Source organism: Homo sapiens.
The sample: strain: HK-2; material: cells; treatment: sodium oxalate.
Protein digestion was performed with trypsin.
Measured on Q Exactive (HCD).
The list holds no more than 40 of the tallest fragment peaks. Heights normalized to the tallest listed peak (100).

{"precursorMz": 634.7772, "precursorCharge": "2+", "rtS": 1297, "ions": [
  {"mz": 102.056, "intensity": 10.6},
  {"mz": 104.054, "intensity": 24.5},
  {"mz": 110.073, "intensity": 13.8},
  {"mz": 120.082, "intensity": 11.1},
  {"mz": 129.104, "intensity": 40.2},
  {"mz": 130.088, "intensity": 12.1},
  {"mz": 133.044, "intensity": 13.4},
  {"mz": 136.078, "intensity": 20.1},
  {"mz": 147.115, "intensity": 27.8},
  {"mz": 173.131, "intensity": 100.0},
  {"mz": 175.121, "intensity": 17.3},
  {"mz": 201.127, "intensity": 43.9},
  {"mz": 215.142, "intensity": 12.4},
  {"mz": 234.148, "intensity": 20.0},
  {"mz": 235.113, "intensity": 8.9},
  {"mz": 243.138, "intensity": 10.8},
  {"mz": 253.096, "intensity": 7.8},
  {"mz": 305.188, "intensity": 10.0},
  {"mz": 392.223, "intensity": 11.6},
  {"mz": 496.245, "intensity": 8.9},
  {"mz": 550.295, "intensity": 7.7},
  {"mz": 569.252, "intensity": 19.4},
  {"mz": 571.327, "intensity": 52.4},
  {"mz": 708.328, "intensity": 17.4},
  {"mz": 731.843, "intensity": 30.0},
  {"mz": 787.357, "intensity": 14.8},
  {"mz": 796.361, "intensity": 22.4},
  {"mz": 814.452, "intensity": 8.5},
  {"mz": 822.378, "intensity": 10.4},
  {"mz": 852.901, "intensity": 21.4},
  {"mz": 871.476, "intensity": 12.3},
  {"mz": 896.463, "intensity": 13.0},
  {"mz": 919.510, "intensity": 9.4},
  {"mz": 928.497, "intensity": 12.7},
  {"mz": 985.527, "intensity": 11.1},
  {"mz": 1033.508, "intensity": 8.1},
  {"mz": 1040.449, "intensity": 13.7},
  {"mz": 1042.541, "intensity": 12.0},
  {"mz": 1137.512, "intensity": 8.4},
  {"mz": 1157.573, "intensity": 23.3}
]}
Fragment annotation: 129.10 -> y1-H2O; 147.12 -> y1; 104.05 -> immonium M; 136.08 -> immonium Y; 569.25 -> y10(2+); 708.33 -> y6; 1040.45 -> y9; 130.09 -> y1-NH3; 102.06 -> immonium E; 822.38 -> y7; 496.25 -> y4; 1137.51 -> y10
Best match: MPSMNPDGYEK, probability 99%
Molecular formula: C53H81N13O19S2; Theoretical neutral mass: 1267.5213 Da; Share of listed intensity explained: 28%; Cleavages seen: 6 of 10; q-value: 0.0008; Protein: Carboxypeptidase D (CPD, O75976); Organism: Homo sapiens; Measured neutral mass: 1267.540 Da; Peptide ends: one end was not made by the enzyme; Order not shown by the fragments: S3-M4, P6-D7, G8-E10